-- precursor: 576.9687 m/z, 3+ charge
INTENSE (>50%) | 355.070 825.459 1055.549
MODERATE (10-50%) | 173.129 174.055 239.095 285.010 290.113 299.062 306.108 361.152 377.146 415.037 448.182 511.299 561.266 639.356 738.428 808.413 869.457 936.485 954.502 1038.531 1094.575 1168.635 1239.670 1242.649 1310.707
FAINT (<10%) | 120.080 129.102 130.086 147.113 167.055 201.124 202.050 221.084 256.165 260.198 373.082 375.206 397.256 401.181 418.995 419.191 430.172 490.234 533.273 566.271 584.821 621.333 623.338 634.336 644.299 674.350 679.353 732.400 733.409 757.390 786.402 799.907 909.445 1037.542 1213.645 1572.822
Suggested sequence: ISW(diox)AALTESVQNHIK
Reliability: probable
Modifications: dioxidation on W3
Formula: C76H121N21O25
Monoisotopic mass: 1727.8842 Da
Error: +0.0 ppm
Explained intensity: 62%
Bonds covered: 14 of 14
From protein: thioredoxin-disulfide reductase (NADPH) (LOC113504568, A0A7E5WPX5)
Species: Trichoplusia ni
Neutral mass: 1727.884 Da
Marked peaks:
* 129.102 = y1-H2O
* 130.086 = y1-NH3
* 147.113 = y1
* 173.129 = a2
* 201.124 = b2
* 256.165 = internal AAL
* 260.198 = y2
* 290.113 = internal W(diox)A
* 306.108 = internal SW(diox)
* 361.152 = internal W(diox)AA
* 377.146 = internal SW(diox)A
* 397.256 = y3
* 401.181 = b3-H2O
* 419.191 = b3
* 448.182 = internal SW(diox)AA
* 490.234 = b4
* 511.299 = y4
* 533.273 = a5
* 561.266 = b5
* 584.821 = y10 2+
* 639.356 = y5
* 674.350 = b6
* 738.428 = y6
* 757.390 = b7-H2O
* 808.413 = y14 2+
* 825.459 = y7
* 936.485 = y8-H2O
* 954.502 = y8
* 1037.542 = y9-H2O
* 1038.531 = y9-NH3
* 1055.549 = y9
* 1168.635 = y10
* 1239.670 = y11
* 1310.707 = y12

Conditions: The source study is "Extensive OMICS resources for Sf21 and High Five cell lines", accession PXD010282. Species listed for the study: Spodoptera frugiperda and Trichoplusia ni. Sample details: strain: High Five; material: cells; extract: tryptic peptides, high pH reversed-phase prefractionated; method: MaxQuant Andromeda peak list, HCD FTMS. enzyme=trypsin. Fragment m/z values are singly charged equivalents where a charge could be assigned, and as recorded otherwise.